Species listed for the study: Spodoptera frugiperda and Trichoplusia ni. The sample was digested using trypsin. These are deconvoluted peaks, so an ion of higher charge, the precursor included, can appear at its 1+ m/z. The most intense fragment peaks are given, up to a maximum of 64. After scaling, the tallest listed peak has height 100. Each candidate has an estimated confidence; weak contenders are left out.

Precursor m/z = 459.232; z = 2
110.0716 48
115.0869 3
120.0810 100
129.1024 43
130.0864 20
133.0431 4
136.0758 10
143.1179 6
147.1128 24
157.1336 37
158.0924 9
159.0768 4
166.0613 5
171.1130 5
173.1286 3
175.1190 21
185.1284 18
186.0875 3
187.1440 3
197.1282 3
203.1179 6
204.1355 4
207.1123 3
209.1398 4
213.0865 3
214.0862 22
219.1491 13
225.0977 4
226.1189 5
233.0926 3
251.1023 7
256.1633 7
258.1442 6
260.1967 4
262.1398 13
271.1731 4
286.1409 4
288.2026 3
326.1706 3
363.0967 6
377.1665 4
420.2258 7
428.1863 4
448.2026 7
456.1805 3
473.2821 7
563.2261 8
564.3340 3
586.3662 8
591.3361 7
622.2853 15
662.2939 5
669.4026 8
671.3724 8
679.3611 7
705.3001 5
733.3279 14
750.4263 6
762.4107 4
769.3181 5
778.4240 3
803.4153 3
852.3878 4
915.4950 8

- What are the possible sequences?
  ALAVDADDK, near certain

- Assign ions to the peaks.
  147.1128 y1 | 262.1398 y2 | 377.1665 y3 | 448.2026 y4 | 563.2261 y5 | 662.2939 y6 | 733.3279 y7 | 185.1284 b2 | 256.1633 b3 | 129.1024 y1-18 | 130.0864 y1-17 | 157.1336 a2 | 286.1409 internal AVD

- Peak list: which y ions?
  y1, y2, y3, y4, y5, y6 and y7.